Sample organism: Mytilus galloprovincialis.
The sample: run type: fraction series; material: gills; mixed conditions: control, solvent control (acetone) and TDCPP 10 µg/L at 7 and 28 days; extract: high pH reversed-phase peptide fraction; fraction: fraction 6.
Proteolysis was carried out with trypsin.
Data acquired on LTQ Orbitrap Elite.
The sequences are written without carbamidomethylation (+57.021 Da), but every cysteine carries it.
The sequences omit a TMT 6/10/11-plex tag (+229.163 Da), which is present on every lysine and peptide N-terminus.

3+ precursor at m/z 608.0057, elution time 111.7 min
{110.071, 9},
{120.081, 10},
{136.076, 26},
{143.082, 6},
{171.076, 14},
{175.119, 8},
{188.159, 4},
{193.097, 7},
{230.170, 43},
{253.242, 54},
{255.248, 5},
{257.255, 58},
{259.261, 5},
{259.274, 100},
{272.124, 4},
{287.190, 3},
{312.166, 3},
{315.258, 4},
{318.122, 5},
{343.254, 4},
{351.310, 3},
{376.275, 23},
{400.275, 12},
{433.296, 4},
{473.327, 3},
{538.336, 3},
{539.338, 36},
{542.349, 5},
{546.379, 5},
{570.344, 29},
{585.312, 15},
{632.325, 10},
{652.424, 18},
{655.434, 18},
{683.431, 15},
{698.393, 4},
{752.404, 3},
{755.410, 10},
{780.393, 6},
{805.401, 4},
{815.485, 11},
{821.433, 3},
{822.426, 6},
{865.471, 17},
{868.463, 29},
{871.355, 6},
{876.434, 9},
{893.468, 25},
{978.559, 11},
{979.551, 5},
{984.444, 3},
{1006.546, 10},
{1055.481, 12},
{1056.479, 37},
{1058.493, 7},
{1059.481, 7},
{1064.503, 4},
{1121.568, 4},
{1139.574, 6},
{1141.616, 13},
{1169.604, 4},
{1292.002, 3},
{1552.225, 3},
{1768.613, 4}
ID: GLP[Oxidation]GIP[Oxidation]GTP[Oxidation]GIGAQGPR
Conf.: 0.75
Peak annotations: 175.119 = y1, 230.170 = whole tag, 287.190 = b1, 312.166 = y3-NH3, 400.275 = b2, 542.349 = a4, 570.344 = b4, 585.312 = y6, 655.434 = a5, 683.431 = b5, 698.393 = y7, 755.410 = y8, 868.463 = y9, 1121.568 = y12-H2O, 1139.574 = y12